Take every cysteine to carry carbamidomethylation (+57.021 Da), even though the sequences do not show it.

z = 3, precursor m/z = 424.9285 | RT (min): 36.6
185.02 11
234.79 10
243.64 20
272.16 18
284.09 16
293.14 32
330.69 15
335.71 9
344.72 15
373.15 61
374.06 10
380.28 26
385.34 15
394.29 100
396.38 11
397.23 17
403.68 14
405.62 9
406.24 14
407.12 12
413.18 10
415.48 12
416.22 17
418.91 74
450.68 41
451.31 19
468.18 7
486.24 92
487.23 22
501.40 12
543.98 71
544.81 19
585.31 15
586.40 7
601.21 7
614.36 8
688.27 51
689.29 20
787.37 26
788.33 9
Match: M(ox)VKLSIVLTPR
Probability: 0.90
PTMs: oxidation on M1 | Elemental formula: C57H105N15O15S | Theoretical neutral mass: 1271.7635 Da | Precursor error: +0.1 ppm | Matched intensity: 67% | Bonds covered: 4 of 10 | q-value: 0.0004
Peak assignments: y2 272.16; y3 373.15; y4 486.24; y4++ 243.64; y5 585.31; y5++ 293.14; b6 688.27; b6++ 344.72; b7 787.37; b7++ 394.29; b8++ 450.68; b9++ 501.40; y4-H2O 468.18; b6-H2O++ 335.71; b7-H2O++ 385.34; precursor-H2O+++ 418.91; y3 iso1 374.06; y4 iso1 487.23; y5 iso1 586.40; b6 iso1 689.29; b7 iso1 788.33

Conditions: Recorded for this sample: run type: standard; material: synthetic tryptic peptide pool. MS instrument: Orbitrap Fusion ETD | fragmentation: CID. Fragments were measured at unit resolution, so match them within 0.5 m/z. Source: synthetic peptides.